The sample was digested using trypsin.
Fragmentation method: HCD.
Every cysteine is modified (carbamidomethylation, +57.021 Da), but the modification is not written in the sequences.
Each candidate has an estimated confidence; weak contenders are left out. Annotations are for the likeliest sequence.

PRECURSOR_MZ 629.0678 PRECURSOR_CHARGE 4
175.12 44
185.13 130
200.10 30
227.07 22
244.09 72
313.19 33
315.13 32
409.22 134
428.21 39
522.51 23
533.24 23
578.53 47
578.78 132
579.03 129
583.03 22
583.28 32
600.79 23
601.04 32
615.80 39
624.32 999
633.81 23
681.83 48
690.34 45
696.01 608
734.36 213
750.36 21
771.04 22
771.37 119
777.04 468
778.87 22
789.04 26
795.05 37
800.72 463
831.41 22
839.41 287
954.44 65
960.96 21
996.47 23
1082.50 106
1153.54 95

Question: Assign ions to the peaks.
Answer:
| m/z | ion |
|---|---|
| 175.12 | y1 |
| 409.22 | y3 |
| 831.41 | y7 |
| 624.32 | y10^2+ |
| 681.83 | y11^2+ |
| 750.36 | y12^2+ |
| 778.87 | y13^2+ |
| 696.01 | y17^3+ |
| 734.36 | y18^3+ |
| 777.04 | y19^3+ |
| 583.03 | y19^4+ |
| 800.72 | y20^3+ |
| 600.79 | y20^4+ |
| 185.13 | b2 |
| 313.19 | b3 |
| 428.21 | b4 |
| 633.81 | b11^2+ |
| 615.80 | y10-NH3^2+ |
| 200.10 | internal-AQ |
| 244.09 | internal-QD |
| 315.13 | internal-AQD |
| 583.28 | y19^4+ isotope |
| 601.04 | y20^4+ isotope |

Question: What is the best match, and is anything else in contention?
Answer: LAQDPYRLGHDPYRLGHDAYR 99%